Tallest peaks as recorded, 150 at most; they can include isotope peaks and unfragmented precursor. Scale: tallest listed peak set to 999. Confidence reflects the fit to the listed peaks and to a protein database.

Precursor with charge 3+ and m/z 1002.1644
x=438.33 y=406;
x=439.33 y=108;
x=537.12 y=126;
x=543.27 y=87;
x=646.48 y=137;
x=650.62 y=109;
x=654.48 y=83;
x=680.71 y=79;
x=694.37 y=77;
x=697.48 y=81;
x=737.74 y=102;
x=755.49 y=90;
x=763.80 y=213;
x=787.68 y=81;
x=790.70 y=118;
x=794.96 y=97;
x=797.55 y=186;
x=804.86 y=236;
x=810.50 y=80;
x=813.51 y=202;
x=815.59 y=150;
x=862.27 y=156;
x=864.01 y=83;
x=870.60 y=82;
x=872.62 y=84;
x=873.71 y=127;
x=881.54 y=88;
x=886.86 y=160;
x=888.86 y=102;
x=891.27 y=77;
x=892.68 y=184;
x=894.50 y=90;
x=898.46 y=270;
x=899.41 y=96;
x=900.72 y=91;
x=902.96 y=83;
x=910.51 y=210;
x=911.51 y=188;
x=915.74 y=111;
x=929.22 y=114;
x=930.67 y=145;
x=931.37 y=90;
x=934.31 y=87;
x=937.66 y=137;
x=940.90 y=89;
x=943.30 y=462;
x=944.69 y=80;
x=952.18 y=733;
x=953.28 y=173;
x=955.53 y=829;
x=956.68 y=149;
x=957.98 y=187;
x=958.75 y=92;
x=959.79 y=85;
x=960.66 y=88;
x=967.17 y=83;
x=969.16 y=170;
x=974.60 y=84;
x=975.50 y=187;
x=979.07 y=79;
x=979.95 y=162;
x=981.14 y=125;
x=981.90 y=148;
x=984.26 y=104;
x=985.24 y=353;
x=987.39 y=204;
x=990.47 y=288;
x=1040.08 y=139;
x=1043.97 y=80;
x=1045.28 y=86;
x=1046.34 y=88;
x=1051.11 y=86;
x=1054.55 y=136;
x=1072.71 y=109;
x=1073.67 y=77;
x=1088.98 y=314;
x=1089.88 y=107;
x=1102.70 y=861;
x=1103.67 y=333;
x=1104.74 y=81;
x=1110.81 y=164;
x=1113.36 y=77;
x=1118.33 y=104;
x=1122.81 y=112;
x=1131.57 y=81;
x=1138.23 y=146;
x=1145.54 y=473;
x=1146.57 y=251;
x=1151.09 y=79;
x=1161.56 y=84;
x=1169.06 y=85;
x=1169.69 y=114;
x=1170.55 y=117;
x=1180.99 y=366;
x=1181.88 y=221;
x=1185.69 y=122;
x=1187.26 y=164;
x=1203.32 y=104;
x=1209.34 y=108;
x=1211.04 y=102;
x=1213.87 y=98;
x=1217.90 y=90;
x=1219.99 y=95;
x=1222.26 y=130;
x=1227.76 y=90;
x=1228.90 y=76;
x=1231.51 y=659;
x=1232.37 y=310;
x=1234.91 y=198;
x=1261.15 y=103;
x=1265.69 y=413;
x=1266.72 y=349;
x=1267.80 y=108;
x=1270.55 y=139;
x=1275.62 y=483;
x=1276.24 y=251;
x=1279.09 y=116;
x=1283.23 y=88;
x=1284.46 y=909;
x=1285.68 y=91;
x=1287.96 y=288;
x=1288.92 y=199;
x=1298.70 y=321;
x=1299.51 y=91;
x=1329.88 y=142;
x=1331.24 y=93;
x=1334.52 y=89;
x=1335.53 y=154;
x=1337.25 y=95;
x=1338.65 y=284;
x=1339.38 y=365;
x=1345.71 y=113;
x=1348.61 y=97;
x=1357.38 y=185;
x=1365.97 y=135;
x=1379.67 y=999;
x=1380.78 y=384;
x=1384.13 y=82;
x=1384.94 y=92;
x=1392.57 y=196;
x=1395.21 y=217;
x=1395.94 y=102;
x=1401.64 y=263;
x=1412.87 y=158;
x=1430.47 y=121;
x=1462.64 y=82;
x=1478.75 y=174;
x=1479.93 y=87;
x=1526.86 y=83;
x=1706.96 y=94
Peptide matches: {"GKATEEQAQELLNNVNYFGTM[Oxidation]LVYAGK": "high, 99%"}
Elemental formula: C132H206N34O44S | Explained intensity: 32% | Cleavages seen: 12 of 26 | Protein: Phosphate acetyltransferase (pta, P65862) | Position in protein: 91-117 | Precursor neutral mass: 3003.471 Da
Ion assignments:
mz,ion
1379.67,y12+
1284.46,b23++
1102.70,y10+
955.53,y9+
952.18,b17++
1265.69,y11+
438.33,y4+
1380.78,y12+ M+1
1266.72,y11+ M+1
1103.67,y10+ M+1
1298.70,b12+
898.46,y8+
910.51,y16++
813.51,b15++
1234.91,b22++
797.55,y7+
1478.75,y13+
956.68,y9+ M+1
1185.69,b11+
439.33,y4+ M+1
899.41,y8+ M+1
1299.51,b12+ M+1
1479.93,y13+ M+1
967.17,y17++
1526.86,b14+
870.60,b16++

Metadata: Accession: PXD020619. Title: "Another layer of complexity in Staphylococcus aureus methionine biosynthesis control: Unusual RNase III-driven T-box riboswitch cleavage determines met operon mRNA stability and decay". Sample species: Staphylococcus aureus subsp. aureus str. Newman. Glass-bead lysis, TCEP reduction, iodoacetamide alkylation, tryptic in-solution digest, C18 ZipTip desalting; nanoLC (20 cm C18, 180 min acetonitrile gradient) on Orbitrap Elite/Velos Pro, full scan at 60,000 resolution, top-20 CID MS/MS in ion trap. Conditions of this sample: strain: Newman; material: cells; medium: chemically defined medium without methionine; treatment: methionine addition after methionine deprivation; dose: 10 mM methionine; time: 60 min after methionine addition; method: Orbitrap Elite, label-free. Digestion of the proteins employed trypsin. The data were collected using CID fragmentation. Expect fragment mass errors of up to 0.5 m/z.